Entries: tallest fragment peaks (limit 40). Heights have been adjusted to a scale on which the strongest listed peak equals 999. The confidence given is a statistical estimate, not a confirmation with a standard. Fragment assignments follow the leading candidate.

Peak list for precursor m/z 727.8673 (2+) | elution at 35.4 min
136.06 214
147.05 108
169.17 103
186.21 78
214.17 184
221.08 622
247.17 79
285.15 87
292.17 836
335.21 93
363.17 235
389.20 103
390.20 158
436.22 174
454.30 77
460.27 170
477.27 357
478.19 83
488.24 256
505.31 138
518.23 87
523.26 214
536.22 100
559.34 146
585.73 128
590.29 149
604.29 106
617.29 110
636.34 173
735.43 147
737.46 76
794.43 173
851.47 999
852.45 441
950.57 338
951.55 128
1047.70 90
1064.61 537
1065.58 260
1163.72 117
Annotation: 147.05 [y1], 390.20 [y3], 477.27 [y4], 590.29 [y5], 737.46 [y6], 794.43 [y7], 851.47 [y8], 950.57 [y9], 1064.61 [y10], 1163.72 [y11], 221.08 [b2], 292.17 [b3], 505.31 [b5], 604.29 [b6], 1065.58 [b11], 460.27 [y4-NH3], 488.24 [b5-NH3], 363.17 [a4], 478.19 [y4 M+1], 852.45 [y8 M+1], 951.55 [y9 M+1]
Best hit: YGAVNVGGFISNEK [99%]
Modified residues: none | Monoisotopic mass: 1453.7201 Da | Matched intensity: 73% | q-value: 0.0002 | Protein: Homocysteine S-methyltransferase (Ccel_1861, B8I366) | Location: 421-434 | Residues whose order the peaks leave open: Y1-G2, N12-E13

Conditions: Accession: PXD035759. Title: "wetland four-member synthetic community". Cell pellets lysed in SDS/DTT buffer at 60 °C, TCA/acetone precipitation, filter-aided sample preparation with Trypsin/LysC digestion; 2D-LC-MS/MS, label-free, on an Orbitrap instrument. Protein cleavage by trypsin. The spectra come from LTQ Orbitrap Elite, and fragmentation was by HCD. The fragment scans are low resolution (about ±0.5 m/z).